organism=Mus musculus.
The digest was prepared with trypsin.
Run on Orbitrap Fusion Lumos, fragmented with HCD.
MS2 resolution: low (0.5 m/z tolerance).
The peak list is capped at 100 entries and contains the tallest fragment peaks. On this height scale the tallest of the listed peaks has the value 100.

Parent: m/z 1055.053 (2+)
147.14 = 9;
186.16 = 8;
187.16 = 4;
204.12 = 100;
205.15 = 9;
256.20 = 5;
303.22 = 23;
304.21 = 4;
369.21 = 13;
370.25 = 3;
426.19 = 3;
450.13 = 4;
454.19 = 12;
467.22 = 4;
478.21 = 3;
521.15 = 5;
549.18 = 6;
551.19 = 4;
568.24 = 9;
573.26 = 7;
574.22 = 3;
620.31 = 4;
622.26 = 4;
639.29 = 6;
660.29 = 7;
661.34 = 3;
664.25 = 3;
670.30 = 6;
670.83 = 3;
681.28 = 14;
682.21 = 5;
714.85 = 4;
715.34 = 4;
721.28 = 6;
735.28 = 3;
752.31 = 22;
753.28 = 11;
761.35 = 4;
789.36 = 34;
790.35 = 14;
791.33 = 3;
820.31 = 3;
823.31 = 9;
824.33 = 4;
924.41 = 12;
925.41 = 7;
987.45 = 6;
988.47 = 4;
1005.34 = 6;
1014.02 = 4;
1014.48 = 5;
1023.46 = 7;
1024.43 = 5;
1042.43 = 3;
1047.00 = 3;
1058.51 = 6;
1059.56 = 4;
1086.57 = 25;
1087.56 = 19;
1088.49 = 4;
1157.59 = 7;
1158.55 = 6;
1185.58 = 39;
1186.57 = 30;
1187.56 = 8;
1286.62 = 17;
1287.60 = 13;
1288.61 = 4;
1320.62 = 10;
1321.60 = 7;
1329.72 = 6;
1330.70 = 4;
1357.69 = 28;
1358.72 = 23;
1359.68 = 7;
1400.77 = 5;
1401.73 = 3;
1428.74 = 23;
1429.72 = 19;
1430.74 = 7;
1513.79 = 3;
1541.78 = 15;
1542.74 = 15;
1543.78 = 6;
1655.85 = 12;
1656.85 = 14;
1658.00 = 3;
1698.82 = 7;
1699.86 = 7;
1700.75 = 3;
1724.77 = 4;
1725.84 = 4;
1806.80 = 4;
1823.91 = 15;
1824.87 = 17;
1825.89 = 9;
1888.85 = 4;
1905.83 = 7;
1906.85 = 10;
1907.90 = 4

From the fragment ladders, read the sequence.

The precursor ion at m/z 1055.053 carries charge 2+, so its neutral mass is 2108.091 Da.

y-ion ladder, read starting at the C-terminus, from H2O plus a proton (19.018):
y1 147.14: +128.12 = K/Q
y2 204.12: +56.98 = G
y3 303.22: +99.10 = V
y 454.19: +150.97 = a gap, not read here
y 568.24: +114.05 = N
y 681.28: +113.04 = L/I
y 752.31: +71.03 = A
y 823.31: +71.00 = A
y 924.41: +101.10 = T
y 1023.46: +99.05 = V
y 1320.62: +297.16 = a gap, perhaps C(+57.02) + H
Step from the last y ion to MH+: 788.48 = a gap, not read here

In the b series, reading runs from the N-terminus and begins at a proton (1.007):
b2 256.20: +255.19 = a gap, perhaps R + V
b3 369.21: +113.01 = L/I
b4 426.19: +56.98 = G
b5 573.26: +147.07 = F
b6 660.29: +87.03 = S
b7 789.36: +129.07 = E
b9 987.45: +198.09 = a gap, perhaps P + T, or V + V
b10 1086.57: +99.12 = V
b11 1185.58: +99.01 = V
b12 1286.62: +101.04 = T
b13 1357.69: +71.07 = A
b14 1428.74: +71.05 = A
b15 1541.78: +113.04 = L/I
b16 1655.85: +114.07 = N
b 1806.80: +150.95 = a gap, not read here
b 1905.83: +99.03 = V
Final b -> MH+ less water: 185.26 = a gap, perhaps A + N, or G + K/Q

These steps get as far as <gap 255.19>LGFSE<gap 198.09>VVTAALN<gap 150.95>VG(K/Q), leaving the gaps open. Leu and Ile weigh the same, so both are written L.

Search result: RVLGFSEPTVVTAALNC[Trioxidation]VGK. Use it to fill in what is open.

The gap of 255.19 is RV, calculated 255.170.
The gap of 198.09 is PT, calculated 198.100.
The gap of 150.95 is C[Trioxidation], calculated 150.994.
Its calculated mass is 2108.094 Da, and the precursor gives 2108.091.

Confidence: 90%
Identified fragments: 204.12 [y2], 1185.58 [b11], 789.36 [b7], 1186.57 [b11+i], 1357.69 [b13], 1086.57 [b10], 1428.74 [b14], 303.22 [y3], 1358.72 [b13+i], 752.31 [y7], 1429.72 [b14+i], 1087.56 [b10+i], 1286.62 [b12], 1541.78 [b15], 1542.74 [b15+i], 1656.85 [b16+i], 681.28 [y6], 790.35 [b7+i], 1287.60 [b12+i], 369.21 [b3], 924.41 [y9], 454.19 [y4], 1655.85 [b16], 753.28 [y7+i], 1320.62 [y13], 1906.85 [b18+i], 823.31 [y8], 568.24 [y5], 147.14 [y1], 186.16 [y2-H2O], 1321.60 [y13+i], 1905.83 [b18], 1023.46 [y10], 573.26 [b5], 1157.59 [a11], 660.29 [b6], 925.41 [y9+i], 987.45 [b9], 1329.72 [a13], 256.20 [b2], 682.21 [y6+i], 1024.43 [y10+i], 1400.77 [a14], 1806.80 [b17], 988.47 [b9+i], 551.19 [y5-NH3], 761.35 [a7], 824.33 [y8+i], 1888.85 [b18-NH3], 426.19 [b4], 664.25 [y6-NH3], 1513.79 [a15], 574.22 [b5+i], 370.25 [b3+i], 661.34 [b6+i], 735.28 [y7-NH3]